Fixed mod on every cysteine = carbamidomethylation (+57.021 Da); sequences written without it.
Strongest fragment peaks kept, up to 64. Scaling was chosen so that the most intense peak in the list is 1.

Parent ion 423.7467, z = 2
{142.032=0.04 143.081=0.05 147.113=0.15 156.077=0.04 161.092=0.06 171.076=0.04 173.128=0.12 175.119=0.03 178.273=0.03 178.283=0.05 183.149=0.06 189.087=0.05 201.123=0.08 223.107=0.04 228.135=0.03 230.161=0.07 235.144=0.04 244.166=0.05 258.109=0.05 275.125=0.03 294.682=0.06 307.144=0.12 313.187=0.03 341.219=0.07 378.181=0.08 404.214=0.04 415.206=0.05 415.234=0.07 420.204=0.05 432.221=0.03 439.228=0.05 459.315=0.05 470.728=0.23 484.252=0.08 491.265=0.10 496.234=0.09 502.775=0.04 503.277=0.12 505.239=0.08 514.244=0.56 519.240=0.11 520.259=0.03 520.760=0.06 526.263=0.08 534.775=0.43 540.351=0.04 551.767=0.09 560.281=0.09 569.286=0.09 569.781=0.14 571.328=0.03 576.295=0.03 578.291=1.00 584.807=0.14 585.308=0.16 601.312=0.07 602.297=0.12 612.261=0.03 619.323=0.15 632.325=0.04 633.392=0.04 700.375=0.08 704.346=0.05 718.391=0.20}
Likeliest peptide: KVQLACK (99%)
Modifications: only the fixed ones | Formula: C36H67N11O10S | Calculated mass: 845.4793 Da | Error: -0.5 ppm | Explained intensity: 17% | Backbone bonds with an ion: 6 of 6 | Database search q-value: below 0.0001 | Precursor neutral mass: 845.479 Da | Stretches of unproven order: none
Labelled peaks:
{142.032=0.04(n/a) 143.081=0.05(n/a) 147.113=0.15(y1) 156.077=0.04(n/a) 161.092=0.06(n/a) 171.076=0.04(n/a) 173.128=0.12(n/a) 175.119=0.03(n/a) 178.273=0.03(n/a) 178.283=0.05(n/a) 183.149=0.06(n/a) 189.087=0.05(n/a) 201.123=0.08(n/a) 223.107=0.04(n/a) 228.135=0.03(n/a) 230.161=0.07(n/a) 235.144=0.04(n/a) 244.166=0.05(n/a) 258.109=0.05(n/a) 275.125=0.03(n/a) 294.682=0.06(n/a) 307.144=0.12(y2) 313.187=0.03(n/a) 341.219=0.07(n/a) 378.181=0.08(y3) 404.214=0.04(n/a) 415.206=0.05(n/a) 415.234=0.07(precursor-NH3++) 420.204=0.05(n/a) 432.221=0.03(n/a) 439.228=0.05(n/a) 459.315=0.05(n/a) 470.728=0.23(n/a) 484.252=0.08(n/a) 491.265=0.10(y4) 496.234=0.09(n/a) 502.775=0.04(n/a) 503.277=0.12(n/a) 505.239=0.08(n/a) 514.244=0.56(n/a) 519.240=0.11(n/a) 520.259=0.03(n/a) 520.760=0.06(n/a) 526.263=0.08(n/a) 534.775=0.43(n/a) 540.351=0.04(b5) 551.767=0.09(n/a) 560.281=0.09(n/a) 569.286=0.09(n/a) 569.781=0.14(n/a) 571.328=0.03(n/a) 576.295=0.03(n/a) 578.291=1.00(n/a) 584.807=0.14(n/a) 585.308=0.16(n/a) 601.312=0.07(n/a) 602.297=0.12(y5-NH3) 612.261=0.03(n/a) 619.323=0.15(y5) 632.325=0.04(n/a) 633.392=0.04(n/a) 700.375=0.08(b6) 704.346=0.05(n/a) 718.391=0.20(y6)}

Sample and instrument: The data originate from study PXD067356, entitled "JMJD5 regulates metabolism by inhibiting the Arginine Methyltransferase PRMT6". Species in the dataset: Homo sapiens and Mus musculus. Conditions of this sample: genotype: JMJD5 catalytically dead mutant. Digestion enzyme: trypsin. Setup: Orbitrap Fusion Lumos, HCD.